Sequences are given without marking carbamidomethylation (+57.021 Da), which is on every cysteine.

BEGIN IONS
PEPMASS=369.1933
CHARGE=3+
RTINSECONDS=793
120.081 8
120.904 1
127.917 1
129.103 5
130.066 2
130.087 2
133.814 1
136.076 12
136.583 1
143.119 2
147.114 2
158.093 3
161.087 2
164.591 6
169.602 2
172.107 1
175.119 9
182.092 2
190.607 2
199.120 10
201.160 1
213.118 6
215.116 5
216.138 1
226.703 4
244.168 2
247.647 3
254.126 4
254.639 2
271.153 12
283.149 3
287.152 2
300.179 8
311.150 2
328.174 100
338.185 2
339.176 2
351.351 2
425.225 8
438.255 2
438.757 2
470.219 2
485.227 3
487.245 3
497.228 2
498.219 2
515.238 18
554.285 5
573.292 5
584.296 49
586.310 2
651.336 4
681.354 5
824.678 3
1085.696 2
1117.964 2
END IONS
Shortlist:
1. NRGPPPS(-18.01)WGR 0.85
Mods: dehydration on S7; Theoretical neutral mass: 1104.5577 Da; Cleavages seen: 6 of 9; Protein: Serine/arginine-rich splicing factor 3 (SRSF3, P84103); Protein positions: 89-98; Neutral mass: 1104.558 Da
Peak annotations:
158.093,y1-NH3
164.591,b3++
175.119,y1
213.118,b4++
215.116,y2-NH3
254.126,b2-NH3
271.153,b2
300.179,a3
311.150,b3-NH3
328.174,b3
425.225,b4
470.219,y4-NH3
487.245,y4
584.296,y5
681.354,y6

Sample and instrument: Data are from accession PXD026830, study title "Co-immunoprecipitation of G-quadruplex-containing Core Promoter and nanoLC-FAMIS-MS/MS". The specimen is from Homo sapiens. Enzyme used for proteolysis: trypsin. Mass spectrometer: Orbitrap Exploris 480. Fragmentation method: HCD.